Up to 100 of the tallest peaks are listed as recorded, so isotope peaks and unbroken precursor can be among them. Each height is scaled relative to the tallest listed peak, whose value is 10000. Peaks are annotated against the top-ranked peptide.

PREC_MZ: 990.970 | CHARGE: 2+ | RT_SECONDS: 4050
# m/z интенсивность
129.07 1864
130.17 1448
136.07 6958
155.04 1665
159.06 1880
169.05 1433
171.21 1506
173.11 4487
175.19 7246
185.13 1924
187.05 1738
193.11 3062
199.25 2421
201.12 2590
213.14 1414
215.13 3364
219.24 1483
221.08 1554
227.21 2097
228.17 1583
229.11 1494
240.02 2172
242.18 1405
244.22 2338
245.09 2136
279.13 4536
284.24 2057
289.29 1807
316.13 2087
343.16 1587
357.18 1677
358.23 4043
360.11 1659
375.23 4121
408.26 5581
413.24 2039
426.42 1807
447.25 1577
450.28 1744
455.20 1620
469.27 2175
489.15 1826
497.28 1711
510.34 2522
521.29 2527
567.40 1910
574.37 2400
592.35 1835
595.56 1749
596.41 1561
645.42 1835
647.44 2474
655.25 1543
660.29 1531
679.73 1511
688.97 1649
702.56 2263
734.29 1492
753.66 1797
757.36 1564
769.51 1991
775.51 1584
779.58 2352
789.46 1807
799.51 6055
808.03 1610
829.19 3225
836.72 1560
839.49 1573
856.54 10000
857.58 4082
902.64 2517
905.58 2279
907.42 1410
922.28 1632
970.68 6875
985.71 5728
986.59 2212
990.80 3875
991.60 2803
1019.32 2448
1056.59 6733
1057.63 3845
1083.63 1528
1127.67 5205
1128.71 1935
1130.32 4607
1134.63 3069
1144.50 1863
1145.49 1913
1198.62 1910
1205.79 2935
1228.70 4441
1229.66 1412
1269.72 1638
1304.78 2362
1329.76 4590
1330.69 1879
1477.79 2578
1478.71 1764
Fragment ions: 175.19 = y1 +R; 574.37 = y5; 645.42 = y6 +A; 702.56 = y7 +G; 799.51 = y8 +P; 856.54 = y9 +G; 985.71 = y10 +E; 1056.59 = y11 +A; 1127.67 = y12 +A; 1228.70 = y13 +T; 1329.76 = y14 +T; 279.13 = b2 +YD; 408.26 = b3 +E; 521.29 = b4 +L; 839.49 = y9-NH3; 907.42 = b8-H2O; 857.58 = y9 isotope; 986.59 = y10 isotope; 1057.63 = y11 isotope; 1128.71 = y12 isotope; 1229.66 = y13 isotope; 1330.69 = y14 isotope
Leading candidate: YDELMTTAAEGPGATLGQR 0.99
PTMs: none; Calculated monoisotopic mass: 1979.9259 Da; Intensity explained: 34%; Backbone bonds with an ion: 14 of 18; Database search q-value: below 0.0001; Protein: Uncharacterized protein MSMEG_6518/MSMEI_6344 (MSMEG_6518, A0R6E3); Stretches of unproven order: Y1-D2, T15-Q18

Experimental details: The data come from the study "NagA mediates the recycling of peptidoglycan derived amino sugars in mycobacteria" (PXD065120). The sample was obtained from Mycolicibacterium smegmatis. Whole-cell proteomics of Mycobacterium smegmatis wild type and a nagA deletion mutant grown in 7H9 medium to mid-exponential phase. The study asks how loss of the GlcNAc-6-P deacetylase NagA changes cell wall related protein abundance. The proteins were cleaved with trypsin. MS/MS acquired on Orbitrap Fusion. Fragment tolerance: 0.5 m/z.